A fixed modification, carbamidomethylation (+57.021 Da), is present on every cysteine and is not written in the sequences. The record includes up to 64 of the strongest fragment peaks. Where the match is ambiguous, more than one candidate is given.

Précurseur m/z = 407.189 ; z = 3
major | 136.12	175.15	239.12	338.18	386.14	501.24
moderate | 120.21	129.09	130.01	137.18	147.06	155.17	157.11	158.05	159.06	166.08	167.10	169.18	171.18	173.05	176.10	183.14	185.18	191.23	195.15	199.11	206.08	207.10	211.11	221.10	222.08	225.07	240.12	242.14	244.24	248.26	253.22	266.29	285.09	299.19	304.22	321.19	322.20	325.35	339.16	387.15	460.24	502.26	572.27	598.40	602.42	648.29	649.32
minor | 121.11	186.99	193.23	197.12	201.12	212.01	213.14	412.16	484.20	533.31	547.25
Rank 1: THFFDAYYR [high, 99%]
Molecular formula: C59H74N14O15
Share of listed intensity explained: 54%
Backbone bonds with an ion: 7 of 8
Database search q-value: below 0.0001
Protein match: Putative S-adenosyl-L-methionine-dependent methyltransferase MSMEG_0095/MSMEI_0092 (MSMEG_0095, A0QNM2)
Location: 90-98
Assigned peaks: 136.12 -> imm(Y), 157.11 -> y1-H2O, 158.05 -> y1-NH3, 175.15 -> y1, 211.11 -> a2, 221.10 -> b2-H2O, 239.12 -> b2, 321.19 -> y2-NH3, 338.18 -> y2, 386.14 -> b3, 387.15 -> b3 iso1, 484.20 -> y3-NH3, 501.24 -> y3, 502.26 -> y3 iso1, 533.31 -> b4, 572.27 -> y4, 648.29 -> b5

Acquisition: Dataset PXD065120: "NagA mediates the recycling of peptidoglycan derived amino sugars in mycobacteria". Organism of origin: Mycolicibacterium smegmatis. Recorded for this sample: material: whole cells; medium: Middlebrook 7H9; time: mid-exponential phase (OD600 0.8); genotype: nagA deletion mutant. The digestion used trypsin. The spectra were recorded on Orbitrap Fusion. Fragment tolerance: 0.5 m/z.